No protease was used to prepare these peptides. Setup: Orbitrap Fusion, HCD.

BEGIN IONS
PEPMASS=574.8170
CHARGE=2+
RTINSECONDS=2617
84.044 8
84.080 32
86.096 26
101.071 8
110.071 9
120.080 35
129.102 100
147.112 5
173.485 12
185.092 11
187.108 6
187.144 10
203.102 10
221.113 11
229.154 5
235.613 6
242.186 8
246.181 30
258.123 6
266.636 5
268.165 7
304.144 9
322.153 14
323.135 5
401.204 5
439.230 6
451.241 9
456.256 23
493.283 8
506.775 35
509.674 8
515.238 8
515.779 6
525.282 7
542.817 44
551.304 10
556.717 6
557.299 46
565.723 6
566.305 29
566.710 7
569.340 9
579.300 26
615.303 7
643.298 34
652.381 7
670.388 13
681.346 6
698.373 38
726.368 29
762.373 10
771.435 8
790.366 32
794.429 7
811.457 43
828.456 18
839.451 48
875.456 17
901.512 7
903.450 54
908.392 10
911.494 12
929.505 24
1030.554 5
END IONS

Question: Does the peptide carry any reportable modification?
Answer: Yes, report oxidation on M2.

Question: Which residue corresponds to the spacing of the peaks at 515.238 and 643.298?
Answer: Observed difference: 128.060. Matching residue: glutamine (Q). Residue mass: 128.059.

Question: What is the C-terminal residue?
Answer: The residue is valine (V).

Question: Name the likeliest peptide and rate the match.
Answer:
* RM(+15.99)PNQFLKV	confident

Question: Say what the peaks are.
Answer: [(84.044, "immonium Q-NH3"), (84.080, "immonium K-NH3"), (86.096, "immonium L/I"), (101.071, "immonium Q"), (120.080, "immonium F"), (229.154, "y_2-NH3"), (246.181, "y_2"), (258.123, "b_4(2+)"), (304.144, "b_2"), (322.153, "b_5(2+)"), (451.241, "b_4-CH4SO"), (515.238, "b_4"), (542.817, "parent-CH4SO(2+)"), (566.305, "parent-NH3(2+)"), (579.300, "b_5-CH4SO"), (615.303, "a_5"), (643.298, "b_5"), (726.368, "b_6-CH4SO"), (762.373, "a_6"), (790.366, "b_6"), (828.456, "y_7-NH3"), (839.451, "b_7-CH4SO"), (875.456, "a_7"), (903.450, "b_7")]

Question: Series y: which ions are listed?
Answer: y2.

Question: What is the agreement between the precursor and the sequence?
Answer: By calculation the m/z is 574.8159, which means an error of +2.0 ppm.

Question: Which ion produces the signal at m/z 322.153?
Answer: m/z 322.153 is identified as b_5(2+), representing the first 5 residues (RMPNQ), charge 2+.